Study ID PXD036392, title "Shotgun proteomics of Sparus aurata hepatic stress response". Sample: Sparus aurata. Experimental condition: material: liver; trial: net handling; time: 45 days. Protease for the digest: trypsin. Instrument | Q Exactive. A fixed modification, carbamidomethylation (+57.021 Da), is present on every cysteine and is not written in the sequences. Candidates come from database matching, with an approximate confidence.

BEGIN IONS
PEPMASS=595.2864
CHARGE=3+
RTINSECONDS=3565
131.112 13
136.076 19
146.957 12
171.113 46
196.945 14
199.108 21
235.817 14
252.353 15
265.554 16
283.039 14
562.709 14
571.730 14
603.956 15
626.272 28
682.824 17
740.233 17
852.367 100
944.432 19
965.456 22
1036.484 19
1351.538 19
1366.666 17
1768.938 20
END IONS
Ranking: {"TPPSLDHALPECYQR": "90%"}
Chemical formula: C77H118N22O25S; Calculated monoisotopic mass: 1782.8359 Da; Explained intensity: 50%; Cleavages seen: 5 of 14; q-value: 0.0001; Neutral mass: 1782.837 Da; Stretches of unproven order: T1-P2, P3-H7, P10-E11, C12-R15
Peaks accounted for: {"y4": 626.272, "y6 +PE": 852.367, "y7 +L": 965.456, "y8 +A": 1036.484, "b2 +TP": 199.108, "a2": 171.113, "Y immonium": 136.076}